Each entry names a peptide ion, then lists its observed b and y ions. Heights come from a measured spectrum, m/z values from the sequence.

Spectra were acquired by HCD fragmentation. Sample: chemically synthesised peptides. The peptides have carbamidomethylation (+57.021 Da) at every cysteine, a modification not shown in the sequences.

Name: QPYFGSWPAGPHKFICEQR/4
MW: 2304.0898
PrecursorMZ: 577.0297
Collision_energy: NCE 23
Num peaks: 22
175.119 2 y1
226.119 2 b2
405.541 1 y9(3+)
424.549 2 y10(3+)
480.579 72 y12(3+)
542.605 19 y13(3+)
559.282 7 y8(2+)
571.616 28 y14(3+)
571.956 22 b15(3+)
590.623 62 y15(3+)
592.251 2 y4
607.809 8 y9(2+)
636.319 21 y10(2+)
639.646 23 y16(3+)
663.307 6 b12(2+)
671.838 25 y11(2+)
680.304 6 b6
694.000 14 y17(3+)
720.364 100 y12(2+)
813.404 4 y13(2+)
866.383 8 b7
885.431 6 y15(2+)

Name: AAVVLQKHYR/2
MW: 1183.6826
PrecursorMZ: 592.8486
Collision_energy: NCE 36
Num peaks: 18
143.081 17 b2
175.119 19 y1
242.150 71 b3
338.182 22 y2
341.218 21 b4
366.201 4 y5(2+)
422.743 17 y6(2+)
454.302 2 b5
472.277 22 y7(2+)
475.241 32 y3
521.811 9 y8(2+)
557.330 3 y9(2+)
603.336 40 y4
731.395 62 y5
844.479 100 y6
943.547 67 y7
1042.616 17 y8
1113.653 2 y9

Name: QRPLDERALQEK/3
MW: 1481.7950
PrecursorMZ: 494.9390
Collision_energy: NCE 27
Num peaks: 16
147.113 6 y1
276.155 1 y2
285.167 2 b2
372.722 2 y6(2+)
404.214 1 y3
437.243 100 y7(2+)
448.241 1 b7(2+)
483.759 1 b8(2+)
517.298 1 y4
540.301 4 b9(2+)
588.335 1 y5
599.825 4 y10(2+)
604.331 9 b10(2+)
610.331 50 b5
668.852 17 b11(2+)
739.373 1 b6

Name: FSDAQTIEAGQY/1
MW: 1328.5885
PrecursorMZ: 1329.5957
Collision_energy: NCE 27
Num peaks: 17
235.108 7 b2
310.140 15 y2
350.135 44 b3
367.161 12 y3
421.172 59 b4
438.198 48 y4
549.230 100 b5
567.241 30 y5
650.278 92 b6
680.325 39 y6
763.362 88 b7
781.373 38 y7
892.405 74 b8
909.431 11 y8
963.442 79 b9
1020.463 31 b10
1148.522 27 b11

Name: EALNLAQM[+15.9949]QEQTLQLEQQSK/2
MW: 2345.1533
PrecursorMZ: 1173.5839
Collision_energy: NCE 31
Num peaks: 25
147.113 9 y1
201.087 28 b2
234.145 32 y2
314.171 20 b3
362.203 31 y3
428.214 55 b4
490.262 61 y4
541.298 34 b5
612.335 21 b6
619.305 91 y5
732.389 100 y6
740.394 12 b7
860.447 73 y7
887.429 9 b8
973.531 49 y8
1015.488 5 b9
1074.579 52 y9
1144.530 7 b10
1202.638 34 y10
1331.680 38 y11
1373.637 4 b12
1459.739 29 y12
1606.774 27 y13
1734.833 17 y14
1805.870 14 y15

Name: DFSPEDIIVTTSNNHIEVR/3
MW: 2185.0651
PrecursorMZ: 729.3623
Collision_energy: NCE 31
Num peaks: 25
175.119 40 y1
263.103 100 b2
274.187 45 y2
350.135 25 b3
403.230 30 y3
484.749 16 y8(2+)
516.314 26 y4
535.273 25 y9(2+)
585.797 61 y10(2+)
635.331 66 y11(2+)
653.373 18 y5
691.873 53 y12(2+)
748.415 19 y13(2+)
767.416 13 y6
804.341 5 b7
805.928 27 y14(2+)
870.450 16 y15(2+)
881.459 16 y7
918.976 35 y16(2+)
962.492 15 y17(2+)
968.491 47 y8
1069.538 44 y9
1170.586 99 y10
1269.655 76 y11
1382.739 22 y12

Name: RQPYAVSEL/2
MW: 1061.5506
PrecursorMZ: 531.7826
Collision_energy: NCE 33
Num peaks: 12
132.102 63 y1
261.145 15 y2
273.145 9 b4(2+)
285.167 16 b2
308.664 11 b5(2+)
348.177 51 y3
401.714 5 b7(2+)
545.283 21 b4
616.320 100 b5
715.389 98 b6
802.421 50 b7
931.463 69 b8